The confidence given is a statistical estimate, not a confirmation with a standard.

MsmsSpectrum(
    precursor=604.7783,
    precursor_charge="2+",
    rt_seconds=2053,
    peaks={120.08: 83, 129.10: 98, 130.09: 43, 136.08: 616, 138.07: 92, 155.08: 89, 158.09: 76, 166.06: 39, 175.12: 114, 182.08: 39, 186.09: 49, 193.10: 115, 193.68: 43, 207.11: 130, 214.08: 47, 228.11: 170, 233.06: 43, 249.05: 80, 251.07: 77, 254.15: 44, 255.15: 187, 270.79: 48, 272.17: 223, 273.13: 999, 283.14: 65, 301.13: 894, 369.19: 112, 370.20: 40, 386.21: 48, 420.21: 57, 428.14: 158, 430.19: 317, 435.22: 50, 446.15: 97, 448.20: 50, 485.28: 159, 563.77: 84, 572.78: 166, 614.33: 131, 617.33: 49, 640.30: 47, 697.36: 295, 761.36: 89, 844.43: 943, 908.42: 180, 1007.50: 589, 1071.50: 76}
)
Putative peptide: HYFM[+15.9949]EVNPR
Probability: 99%
Theoretical neutral mass: 1207.5444 Da; Share of listed intensity explained: 78%; Taxon: Salpingoeca rosetta; Observed mass: 1207.542 Da; Residues whose order the peaks leave open: none
Labelled peaks: 120.08 immonium F | 136.08 immonium Y | 158.09 y1-NH3+ | 175.12 y1+ | 255.15 y2-NH3+ | 272.17 y2+ | 273.13 a2+ | 301.13 b2+ | 369.19 y3-NH3+ | 386.21 y3+ | 420.21 a3+ | 430.19 b3-H2O+ | 448.20 b3+ | 485.28 y4+ | 572.78 parent-CH4SO++ | 614.33 y5+ | 697.36 y6-CH4SO+ | 761.36 y6+ | 844.43 y7-CH4SO+ | 908.42 y7+ | 1007.50 y8-CH4SO+ | 1071.50 y8+

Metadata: Peptides were generated by digestion with trypsin.